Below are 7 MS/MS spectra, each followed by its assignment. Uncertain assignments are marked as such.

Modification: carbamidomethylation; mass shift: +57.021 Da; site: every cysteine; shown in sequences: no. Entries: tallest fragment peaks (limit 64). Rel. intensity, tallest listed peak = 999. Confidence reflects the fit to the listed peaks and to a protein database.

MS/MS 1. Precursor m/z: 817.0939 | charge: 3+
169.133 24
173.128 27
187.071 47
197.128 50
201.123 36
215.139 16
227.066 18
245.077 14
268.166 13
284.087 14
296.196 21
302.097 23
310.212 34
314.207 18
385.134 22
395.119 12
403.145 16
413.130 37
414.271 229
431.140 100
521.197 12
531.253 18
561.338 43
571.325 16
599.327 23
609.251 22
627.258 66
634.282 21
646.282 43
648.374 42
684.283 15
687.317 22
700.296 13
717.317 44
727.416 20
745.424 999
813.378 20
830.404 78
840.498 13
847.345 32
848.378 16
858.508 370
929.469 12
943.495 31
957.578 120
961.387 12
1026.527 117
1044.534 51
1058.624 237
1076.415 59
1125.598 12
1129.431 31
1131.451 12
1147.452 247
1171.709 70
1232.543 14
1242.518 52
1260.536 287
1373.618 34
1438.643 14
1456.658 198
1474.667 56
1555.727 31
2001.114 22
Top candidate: not identified

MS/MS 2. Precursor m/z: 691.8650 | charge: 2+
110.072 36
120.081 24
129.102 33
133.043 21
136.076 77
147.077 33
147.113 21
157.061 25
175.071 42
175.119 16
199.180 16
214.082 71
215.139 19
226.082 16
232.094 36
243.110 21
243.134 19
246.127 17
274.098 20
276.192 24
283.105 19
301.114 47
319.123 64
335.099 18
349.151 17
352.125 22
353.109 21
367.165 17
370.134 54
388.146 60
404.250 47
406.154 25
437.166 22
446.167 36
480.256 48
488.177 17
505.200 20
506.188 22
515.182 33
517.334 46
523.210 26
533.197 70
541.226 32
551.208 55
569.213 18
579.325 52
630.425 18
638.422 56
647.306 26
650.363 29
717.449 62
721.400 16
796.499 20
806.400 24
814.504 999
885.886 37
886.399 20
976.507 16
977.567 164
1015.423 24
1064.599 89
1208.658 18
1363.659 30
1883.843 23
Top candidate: no confident match

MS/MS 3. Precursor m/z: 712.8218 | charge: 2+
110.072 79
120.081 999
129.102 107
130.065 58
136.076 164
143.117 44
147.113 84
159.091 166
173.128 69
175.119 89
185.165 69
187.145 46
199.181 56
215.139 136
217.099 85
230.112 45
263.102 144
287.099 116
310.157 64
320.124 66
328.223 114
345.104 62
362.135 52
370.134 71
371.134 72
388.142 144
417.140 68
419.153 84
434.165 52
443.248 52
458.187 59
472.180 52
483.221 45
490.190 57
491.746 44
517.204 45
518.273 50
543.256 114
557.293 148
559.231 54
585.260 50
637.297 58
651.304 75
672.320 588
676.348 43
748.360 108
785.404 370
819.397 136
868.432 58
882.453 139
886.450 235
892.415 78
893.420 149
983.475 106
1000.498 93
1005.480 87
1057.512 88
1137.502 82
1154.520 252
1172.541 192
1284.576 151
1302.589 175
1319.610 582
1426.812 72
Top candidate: no reliable match

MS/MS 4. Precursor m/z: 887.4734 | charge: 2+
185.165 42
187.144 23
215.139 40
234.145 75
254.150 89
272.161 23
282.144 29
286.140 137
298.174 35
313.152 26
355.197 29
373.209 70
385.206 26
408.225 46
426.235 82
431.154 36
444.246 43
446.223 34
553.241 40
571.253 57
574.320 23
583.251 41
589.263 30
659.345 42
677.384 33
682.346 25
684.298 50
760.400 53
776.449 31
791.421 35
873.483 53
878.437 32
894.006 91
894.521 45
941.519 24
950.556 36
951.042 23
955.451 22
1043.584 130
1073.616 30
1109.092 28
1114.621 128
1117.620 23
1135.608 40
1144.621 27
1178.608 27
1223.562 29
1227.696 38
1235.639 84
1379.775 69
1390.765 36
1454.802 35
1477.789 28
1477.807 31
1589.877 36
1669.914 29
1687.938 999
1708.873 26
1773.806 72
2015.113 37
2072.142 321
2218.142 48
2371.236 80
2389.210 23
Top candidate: none found

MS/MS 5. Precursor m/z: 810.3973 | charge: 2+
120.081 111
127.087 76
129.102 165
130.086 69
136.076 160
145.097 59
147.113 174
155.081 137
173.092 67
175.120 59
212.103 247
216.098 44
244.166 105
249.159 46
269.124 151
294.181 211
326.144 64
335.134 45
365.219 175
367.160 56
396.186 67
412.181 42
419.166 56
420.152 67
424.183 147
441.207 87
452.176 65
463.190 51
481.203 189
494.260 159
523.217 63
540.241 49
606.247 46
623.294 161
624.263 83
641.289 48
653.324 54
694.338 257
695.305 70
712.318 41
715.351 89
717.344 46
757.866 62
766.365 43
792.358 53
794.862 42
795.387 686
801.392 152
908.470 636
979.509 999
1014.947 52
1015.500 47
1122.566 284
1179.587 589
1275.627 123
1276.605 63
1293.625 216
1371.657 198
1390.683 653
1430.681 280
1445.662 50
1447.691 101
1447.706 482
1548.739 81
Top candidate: none found

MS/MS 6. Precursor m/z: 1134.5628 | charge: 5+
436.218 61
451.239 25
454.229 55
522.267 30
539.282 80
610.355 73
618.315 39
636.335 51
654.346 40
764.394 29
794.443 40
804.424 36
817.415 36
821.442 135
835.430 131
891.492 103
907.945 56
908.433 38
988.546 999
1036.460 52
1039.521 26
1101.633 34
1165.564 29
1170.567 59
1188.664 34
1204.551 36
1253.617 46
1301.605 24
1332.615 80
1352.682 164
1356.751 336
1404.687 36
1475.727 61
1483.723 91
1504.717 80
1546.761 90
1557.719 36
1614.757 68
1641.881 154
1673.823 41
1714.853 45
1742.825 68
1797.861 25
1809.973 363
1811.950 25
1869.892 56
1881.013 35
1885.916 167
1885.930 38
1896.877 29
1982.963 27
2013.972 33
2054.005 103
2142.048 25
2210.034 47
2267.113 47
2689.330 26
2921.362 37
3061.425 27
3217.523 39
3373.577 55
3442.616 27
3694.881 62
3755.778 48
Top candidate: unidentified

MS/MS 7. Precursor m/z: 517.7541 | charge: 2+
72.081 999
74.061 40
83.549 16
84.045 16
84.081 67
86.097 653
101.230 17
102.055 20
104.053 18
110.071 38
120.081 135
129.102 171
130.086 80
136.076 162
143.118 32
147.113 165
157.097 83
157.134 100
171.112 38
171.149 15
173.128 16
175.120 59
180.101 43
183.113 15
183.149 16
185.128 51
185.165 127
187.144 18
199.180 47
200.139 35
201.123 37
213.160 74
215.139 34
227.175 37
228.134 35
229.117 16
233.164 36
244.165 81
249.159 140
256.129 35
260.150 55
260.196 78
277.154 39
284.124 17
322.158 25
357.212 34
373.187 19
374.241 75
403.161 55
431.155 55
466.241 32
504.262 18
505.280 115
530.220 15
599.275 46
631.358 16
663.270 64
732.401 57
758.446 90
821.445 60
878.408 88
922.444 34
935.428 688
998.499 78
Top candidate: none found

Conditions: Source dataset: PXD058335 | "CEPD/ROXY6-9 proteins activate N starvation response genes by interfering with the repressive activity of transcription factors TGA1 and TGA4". Organism(s): Arabidopsis thaliana. The proteins were cleaved with trypsin. Instrument | Q Exactive HF. These are deconvoluted peaks, so an ion of higher charge, the precursor included, can appear at its 1+ m/z.